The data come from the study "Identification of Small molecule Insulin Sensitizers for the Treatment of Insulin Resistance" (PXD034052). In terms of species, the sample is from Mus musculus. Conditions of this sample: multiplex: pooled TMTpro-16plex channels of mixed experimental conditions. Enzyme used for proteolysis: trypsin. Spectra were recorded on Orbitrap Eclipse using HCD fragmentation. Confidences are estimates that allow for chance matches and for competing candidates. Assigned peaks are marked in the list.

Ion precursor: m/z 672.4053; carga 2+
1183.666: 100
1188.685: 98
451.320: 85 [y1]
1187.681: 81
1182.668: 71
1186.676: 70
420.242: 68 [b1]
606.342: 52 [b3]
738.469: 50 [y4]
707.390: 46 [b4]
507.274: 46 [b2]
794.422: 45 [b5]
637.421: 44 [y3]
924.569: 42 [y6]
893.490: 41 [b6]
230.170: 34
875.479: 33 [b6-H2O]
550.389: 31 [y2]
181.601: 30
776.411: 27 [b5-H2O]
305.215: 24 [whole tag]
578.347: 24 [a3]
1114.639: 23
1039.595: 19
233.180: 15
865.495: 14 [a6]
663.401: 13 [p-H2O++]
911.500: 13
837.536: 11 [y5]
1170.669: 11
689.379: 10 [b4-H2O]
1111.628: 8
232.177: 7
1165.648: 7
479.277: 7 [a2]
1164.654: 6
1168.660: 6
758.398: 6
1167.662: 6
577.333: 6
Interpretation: (+304.21)-DSVTSVK(+304.21)
Chance of being right: 99%
Mods: a TMTpro tag on the N-terminus and a TMTpro tag on K7
Monoisotopic mass: 1342.7953 Da
Mass error: +0.5 ppm
Intensity explained: 54%
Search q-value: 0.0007
Organism: Mus musculus
Neutral mass: 1342.796 Da
Order not fixed by the main ion series: none